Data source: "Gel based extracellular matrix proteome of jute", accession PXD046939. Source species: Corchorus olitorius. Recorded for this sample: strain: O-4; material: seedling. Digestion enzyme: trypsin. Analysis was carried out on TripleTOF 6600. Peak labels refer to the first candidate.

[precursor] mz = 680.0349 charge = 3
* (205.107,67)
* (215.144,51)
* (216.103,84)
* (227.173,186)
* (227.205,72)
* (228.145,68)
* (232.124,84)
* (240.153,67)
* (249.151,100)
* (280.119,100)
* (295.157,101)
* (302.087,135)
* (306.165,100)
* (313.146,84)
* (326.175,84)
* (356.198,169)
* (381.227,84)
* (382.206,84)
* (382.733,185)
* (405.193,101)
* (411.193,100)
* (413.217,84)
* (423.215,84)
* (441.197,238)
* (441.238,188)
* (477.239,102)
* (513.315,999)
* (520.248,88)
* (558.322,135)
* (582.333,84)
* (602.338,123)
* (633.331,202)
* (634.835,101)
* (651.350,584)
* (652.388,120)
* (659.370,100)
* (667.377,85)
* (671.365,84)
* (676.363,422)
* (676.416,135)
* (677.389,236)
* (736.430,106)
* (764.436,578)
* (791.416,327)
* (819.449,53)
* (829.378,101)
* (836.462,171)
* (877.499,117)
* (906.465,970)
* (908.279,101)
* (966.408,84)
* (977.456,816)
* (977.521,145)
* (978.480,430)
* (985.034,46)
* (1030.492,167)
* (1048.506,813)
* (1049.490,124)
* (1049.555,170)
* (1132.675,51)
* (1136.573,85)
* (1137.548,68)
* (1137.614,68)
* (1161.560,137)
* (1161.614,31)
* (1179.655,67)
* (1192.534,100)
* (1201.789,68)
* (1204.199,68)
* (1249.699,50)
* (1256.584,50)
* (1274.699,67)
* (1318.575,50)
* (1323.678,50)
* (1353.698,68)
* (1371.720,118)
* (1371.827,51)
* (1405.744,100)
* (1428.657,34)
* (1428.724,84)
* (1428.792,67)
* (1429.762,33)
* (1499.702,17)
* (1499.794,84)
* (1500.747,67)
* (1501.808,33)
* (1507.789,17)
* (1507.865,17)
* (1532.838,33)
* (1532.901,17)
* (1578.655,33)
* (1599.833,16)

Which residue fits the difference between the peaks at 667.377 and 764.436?
Taking the difference yields 97.059, in agreement with proline (P), residue mass 97.053.

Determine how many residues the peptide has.
Peptide length = 20 residues.

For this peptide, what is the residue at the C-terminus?
Arginine, i.e. R.

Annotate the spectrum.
{"513.315": "y4", "906.465": "y7", "977.456": "y8", "1048.506": "y9", "764.436": "b9", "676.363": "y5", "791.416": "y6", "227.173": "b2", "1030.492": "y9-H2O", "1371.720": "y12", "877.499": "b10", "736.430": "a9", "659.370": "y5-NH3", "667.377": "b8", "1428.724": "y13", "313.146": "internal PGSA", "1499.794": "y14", "1353.698": "y12-H2O", "1274.699": "y11", "1132.675": "b13", "1161.614": "y10", "1507.789": "b16-H2O"}

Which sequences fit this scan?
LIPGSAAGPLLAADDYPQIR (near certain)